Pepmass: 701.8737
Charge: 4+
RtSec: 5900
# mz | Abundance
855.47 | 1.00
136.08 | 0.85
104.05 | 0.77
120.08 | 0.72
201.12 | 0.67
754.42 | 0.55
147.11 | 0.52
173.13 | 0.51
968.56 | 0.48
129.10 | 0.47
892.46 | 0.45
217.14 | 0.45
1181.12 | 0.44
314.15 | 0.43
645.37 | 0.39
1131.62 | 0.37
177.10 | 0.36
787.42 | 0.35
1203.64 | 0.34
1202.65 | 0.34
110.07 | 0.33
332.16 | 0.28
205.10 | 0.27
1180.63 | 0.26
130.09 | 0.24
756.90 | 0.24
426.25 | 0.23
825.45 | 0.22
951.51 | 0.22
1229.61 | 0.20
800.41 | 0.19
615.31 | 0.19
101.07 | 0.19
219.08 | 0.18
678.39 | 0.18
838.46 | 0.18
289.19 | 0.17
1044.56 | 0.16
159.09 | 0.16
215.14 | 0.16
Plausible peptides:
#1 LSMLSGELEQRASTVAYLTSQLHAAK [90%]
Modified residues: none | Monoisotopic mass: 2803.4538 Da | Share of listed intensity explained: 65% | Backbone bonds with an ion: 11 of 25 | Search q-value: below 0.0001 | Protein's organism: Mus musculus
Fragment ions:
* 855.47 = y8
* 136.08 = imm(Y)
* 104.05 = imm(M)
* 201.12 = b2
* 754.42 = y7
* 147.11 = y1
* 173.13 = a2
* 968.56 = y9
* 129.10 = y1-H2O
* 1181.12 = b22-H2O²⁺
* 314.15 = b3-H2O
* 1131.62 = y10
* 787.42 = y22³⁺
* 1202.65 = y11
* 110.07 = imm(H)
* 332.16 = b3
* 130.09 = y1-NH3
* 426.25 = y4
* 101.07 = imm(Q)
* 219.08 = internal SM
* 289.19 = y3
* 215.14 = internal LT

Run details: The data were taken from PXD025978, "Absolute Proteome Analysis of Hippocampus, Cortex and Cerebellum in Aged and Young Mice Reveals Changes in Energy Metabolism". Sampled organism(s): Mus musculus. Sample conditions: strain: C57BL/10J; extract: SDS lysate, MED FASP LysC and trypsin digest. For digestion, trypsin was used. MS instrument: Q Exactive HF | fragmentation: HCD.